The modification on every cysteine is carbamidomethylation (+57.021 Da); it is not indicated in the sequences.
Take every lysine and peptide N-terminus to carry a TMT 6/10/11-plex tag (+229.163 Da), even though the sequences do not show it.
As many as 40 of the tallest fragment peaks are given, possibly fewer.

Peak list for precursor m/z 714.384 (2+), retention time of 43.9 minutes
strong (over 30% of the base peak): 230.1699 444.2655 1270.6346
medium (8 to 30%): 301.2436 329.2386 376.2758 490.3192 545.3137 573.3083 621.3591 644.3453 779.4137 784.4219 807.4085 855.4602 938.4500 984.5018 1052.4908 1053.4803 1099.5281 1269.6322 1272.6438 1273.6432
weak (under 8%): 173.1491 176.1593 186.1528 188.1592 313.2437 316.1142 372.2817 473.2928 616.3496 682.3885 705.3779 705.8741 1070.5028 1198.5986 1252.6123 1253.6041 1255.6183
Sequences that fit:
#1 VDEAYMNK - 0.99
Modifications: only the fixed ones
Theoretical neutral mass: 1426.7532 Da
Share of listed intensity explained: 75%
Bond coverage: 7 of 7
Order taken from the database: none
Identified fragments:
- intact tag, 230.1699
- a(1), 301.2436
- DEA internal, 316.1142
- b(1), 329.2386
- y(1), 376.2758
- b(2), 444.2655
- y(2)-NH3, 473.2928
- y(2), 490.3192
- a(3), 545.3137
- b(3), 573.3083
- a(4), 616.3496
- y(3), 621.3591
- b(4), 644.3453
- parent-H2O^2, 705.3779
- parent-NH3^2, 705.8741
- a(5), 779.4137
- y(4), 784.4219
- b(5), 807.4085
- y(5), 855.4602
- b(6), 938.4500
- y(6), 984.5018
- b(7), 1052.4908
- y(7), 1099.5281

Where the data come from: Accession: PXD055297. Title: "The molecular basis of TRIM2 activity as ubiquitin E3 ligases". Organisms in this study: Homo sapiens and Mus musculus. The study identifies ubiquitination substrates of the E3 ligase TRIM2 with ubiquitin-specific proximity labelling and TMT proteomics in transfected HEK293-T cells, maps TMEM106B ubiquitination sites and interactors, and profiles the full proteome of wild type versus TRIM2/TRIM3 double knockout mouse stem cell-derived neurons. Lysis, reduction/alkylation, SP3 trypsin digestion, TMT isobaric labelling, pooling, offline high pH reversed-phase fractionation; nanoLC C18 with DDA on Orbitrap Fusion Lumos, positive mode. Sample conditions: method: TMT isobaric labelling, high pH reversed-phase fractionation, nanoLC-MS/MS DDA; fraction: fraction 10. Proteins were digested with trypsin. Peptides were fragmented with HCD.